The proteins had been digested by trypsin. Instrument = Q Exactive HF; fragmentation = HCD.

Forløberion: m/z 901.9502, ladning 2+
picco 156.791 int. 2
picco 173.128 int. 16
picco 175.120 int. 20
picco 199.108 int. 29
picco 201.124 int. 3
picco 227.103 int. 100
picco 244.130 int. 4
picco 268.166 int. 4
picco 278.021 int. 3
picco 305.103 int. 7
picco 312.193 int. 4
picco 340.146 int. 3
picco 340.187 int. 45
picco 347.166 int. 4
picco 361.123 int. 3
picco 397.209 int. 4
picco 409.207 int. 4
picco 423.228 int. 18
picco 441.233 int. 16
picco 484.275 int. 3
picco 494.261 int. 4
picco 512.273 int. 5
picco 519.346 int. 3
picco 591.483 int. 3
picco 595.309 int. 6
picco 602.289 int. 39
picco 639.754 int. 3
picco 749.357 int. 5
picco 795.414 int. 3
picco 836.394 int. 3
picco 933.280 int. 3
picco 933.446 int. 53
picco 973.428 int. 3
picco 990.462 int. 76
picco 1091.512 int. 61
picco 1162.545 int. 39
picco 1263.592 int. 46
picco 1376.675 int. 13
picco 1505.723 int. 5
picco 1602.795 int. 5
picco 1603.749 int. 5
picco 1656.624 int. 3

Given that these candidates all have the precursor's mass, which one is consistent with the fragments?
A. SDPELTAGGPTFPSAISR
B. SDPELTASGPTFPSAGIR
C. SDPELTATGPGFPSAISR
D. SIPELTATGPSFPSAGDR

D, which is SIPELTATGPSFPSAGDR. b and y ions matched in the spectrum: 1 for A, 1 for B, 1 for C and 14 for D.

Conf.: 0.99
Labelled peaks:
a2	173.128
y1	175.120
internal PE-CO	199.108
b2	201.124
internal PE	227.103
internal IPE	340.187
y3	347.166
b4-H2O	409.207
internal PELT	441.233
internal PELTA	512.273
y6	602.289
y7	749.357
b8-H2O	795.414
y8	836.394
y9	933.446
y10-NH3	973.428
y10	990.462
y11	1091.512
y12	1162.545
y13	1263.592
y14	1376.675
y15	1505.723
y16	1602.795